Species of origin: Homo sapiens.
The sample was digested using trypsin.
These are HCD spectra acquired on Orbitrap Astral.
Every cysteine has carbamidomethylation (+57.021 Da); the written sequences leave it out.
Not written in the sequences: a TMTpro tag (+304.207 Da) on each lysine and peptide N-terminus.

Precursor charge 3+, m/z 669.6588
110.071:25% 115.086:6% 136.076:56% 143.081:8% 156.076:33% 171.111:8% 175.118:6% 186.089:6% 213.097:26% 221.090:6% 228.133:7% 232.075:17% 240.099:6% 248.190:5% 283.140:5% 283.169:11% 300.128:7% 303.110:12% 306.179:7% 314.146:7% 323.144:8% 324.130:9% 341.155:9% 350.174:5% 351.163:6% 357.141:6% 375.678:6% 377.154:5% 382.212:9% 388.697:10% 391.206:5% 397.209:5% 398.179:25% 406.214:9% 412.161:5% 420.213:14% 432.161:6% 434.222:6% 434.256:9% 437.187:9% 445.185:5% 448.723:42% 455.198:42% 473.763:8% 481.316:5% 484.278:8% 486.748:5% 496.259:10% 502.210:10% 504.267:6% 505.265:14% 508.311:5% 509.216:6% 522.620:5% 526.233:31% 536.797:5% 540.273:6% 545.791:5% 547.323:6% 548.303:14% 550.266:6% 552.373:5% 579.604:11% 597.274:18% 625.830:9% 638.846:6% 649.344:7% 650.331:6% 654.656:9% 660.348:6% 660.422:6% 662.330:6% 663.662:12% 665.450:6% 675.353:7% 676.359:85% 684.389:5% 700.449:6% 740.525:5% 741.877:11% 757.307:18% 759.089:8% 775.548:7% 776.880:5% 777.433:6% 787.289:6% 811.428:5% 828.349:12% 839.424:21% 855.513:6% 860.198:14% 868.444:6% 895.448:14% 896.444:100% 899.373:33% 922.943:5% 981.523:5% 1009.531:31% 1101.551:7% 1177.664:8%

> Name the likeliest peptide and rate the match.
- EGGQYGLVAACAAGGQGH | 99%

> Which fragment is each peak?
896.444 = b6 | 676.359 = b4 | 136.076 = imm Y | 455.198 = y5 | 156.076 = y1 | 899.373 = y10 | 526.233 = y6 | 1009.531 = b7 | 213.097 = y2 | 398.179 = y4 | 110.071 = imm H | 839.424 = b5 | 757.307 = y8 | 597.274 = y7 | 232.075 = int. AC | 548.303 = b3 | 663.662 = precursor-H2O+++ | 828.349 = y9 | 303.110 = int. AAC | 434.256 = b1 | 324.130 = y3-NH3 | 341.155 = y3 | 171.111 = int. GL | 143.081 = int. AA | 323.144 = y3-H2O | 300.128 = int. GGQG | 314.146 = int. AGGQ | 186.089 = int. GQ | 115.086 = int. AA-CO | 509.216 = y6-NH3 | 868.444 = a6 | 221.090 = int. YG | 811.428 = a5

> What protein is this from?
Trifunctional enzyme subunit beta, mitochondrial (HADHB, P55084), residues 448 to 465.